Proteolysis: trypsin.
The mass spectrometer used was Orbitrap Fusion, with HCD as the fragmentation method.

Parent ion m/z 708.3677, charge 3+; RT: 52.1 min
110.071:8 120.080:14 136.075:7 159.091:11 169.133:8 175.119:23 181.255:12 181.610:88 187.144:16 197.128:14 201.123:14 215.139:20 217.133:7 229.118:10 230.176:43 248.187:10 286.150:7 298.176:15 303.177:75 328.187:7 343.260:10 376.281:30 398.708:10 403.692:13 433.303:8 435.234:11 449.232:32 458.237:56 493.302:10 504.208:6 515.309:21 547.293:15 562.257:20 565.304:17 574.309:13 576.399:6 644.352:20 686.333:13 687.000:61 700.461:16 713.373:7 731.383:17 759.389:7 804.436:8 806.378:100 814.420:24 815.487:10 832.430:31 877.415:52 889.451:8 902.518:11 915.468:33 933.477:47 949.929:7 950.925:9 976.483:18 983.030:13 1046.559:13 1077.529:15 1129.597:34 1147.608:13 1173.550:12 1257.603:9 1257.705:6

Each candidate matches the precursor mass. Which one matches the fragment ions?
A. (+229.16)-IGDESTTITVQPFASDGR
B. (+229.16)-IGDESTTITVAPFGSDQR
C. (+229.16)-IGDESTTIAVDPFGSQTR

B, sequence (+229.16)-IGDESTTITVAPFGSDQR.

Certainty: 0.99
Fragment assignments: 120.080 = immonium F, 175.119 = y1, 187.144 = TI-CO internal, 197.128 = TI-H2O internal, 201.123 = TV internal, 215.139 = TI internal, 286.150 = y2-NH3, 303.177 = y2, 343.260 = b1, 403.692 = y7^2, 504.208 = PFGSD internal, 515.309 = b3, 562.257 = y5, 644.352 = b4, 713.373 = b5-H2O, 731.383 = b5, 804.436 = a6, 806.378 = y7, 814.420 = b6-H2O, 832.430 = b6, 877.415 = y8, 915.468 = b7-H2O, 933.477 = b7, 976.483 = y9, 1046.559 = b8, 1077.529 = y10, 1129.597 = b9-H2O, 1147.608 = b9